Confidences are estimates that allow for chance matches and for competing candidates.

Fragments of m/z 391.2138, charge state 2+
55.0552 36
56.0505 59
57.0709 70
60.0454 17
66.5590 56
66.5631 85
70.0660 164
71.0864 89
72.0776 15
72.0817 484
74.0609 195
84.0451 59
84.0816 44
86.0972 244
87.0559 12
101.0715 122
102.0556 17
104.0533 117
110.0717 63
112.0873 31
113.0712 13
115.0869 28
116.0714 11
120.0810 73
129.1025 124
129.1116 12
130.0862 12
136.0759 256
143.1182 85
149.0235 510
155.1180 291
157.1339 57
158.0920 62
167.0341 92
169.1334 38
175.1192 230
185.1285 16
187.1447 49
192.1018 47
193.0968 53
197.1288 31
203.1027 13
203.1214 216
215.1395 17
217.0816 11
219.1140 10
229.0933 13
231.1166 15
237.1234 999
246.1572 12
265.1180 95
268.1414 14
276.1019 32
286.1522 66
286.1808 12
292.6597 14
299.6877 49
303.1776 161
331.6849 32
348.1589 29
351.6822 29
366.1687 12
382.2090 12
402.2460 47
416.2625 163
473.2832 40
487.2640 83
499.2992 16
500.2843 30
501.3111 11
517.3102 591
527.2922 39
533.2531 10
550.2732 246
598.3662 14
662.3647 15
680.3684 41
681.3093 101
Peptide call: TYTLGAR - 99%
PTMs: none
Molecular formula: C34H56N10O11
Theoretical neutral mass: 780.4130 Da
Intensity explained: 46%
Backbone bonds with an ion: 6 of 6
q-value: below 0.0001
Source protein: TonB family protein (MXAN_0821, Q1DE39)
Fragment matches: 74.0609 a1 | 86.0972 immonium L/I | 112.0873 immonium R-NH3 | 136.0759 immonium Y | 158.0920 y1-NH3 | 175.1192 y1 | 187.1447 TL-CO internal | 197.1288 TL-H2O internal | 215.1395 TL internal | 237.1234 a2 | 246.1572 y2 | 265.1180 b2 | 286.1522 y3-NH3 | 303.1776 y3 | 331.6849 y6-H2O(2+) | 348.1589 b3-H2O | 366.1687 b3 | 382.2090 p-H2O(2+) | 416.2625 y4 | 499.2992 y5-H2O | 500.2843 y5-NH3 | 517.3102 y5 | 662.3647 y6-H2O | 680.3684 y6

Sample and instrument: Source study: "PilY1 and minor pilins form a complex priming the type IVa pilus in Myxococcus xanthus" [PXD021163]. Sample species: Myxococcus xanthus DK 1622. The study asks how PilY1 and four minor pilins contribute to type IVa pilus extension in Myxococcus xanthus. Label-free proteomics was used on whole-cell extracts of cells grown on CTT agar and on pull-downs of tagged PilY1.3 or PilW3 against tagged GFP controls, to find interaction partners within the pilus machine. Peptides were generated by digestion with trypsin. The measurements were made on Q Exactive.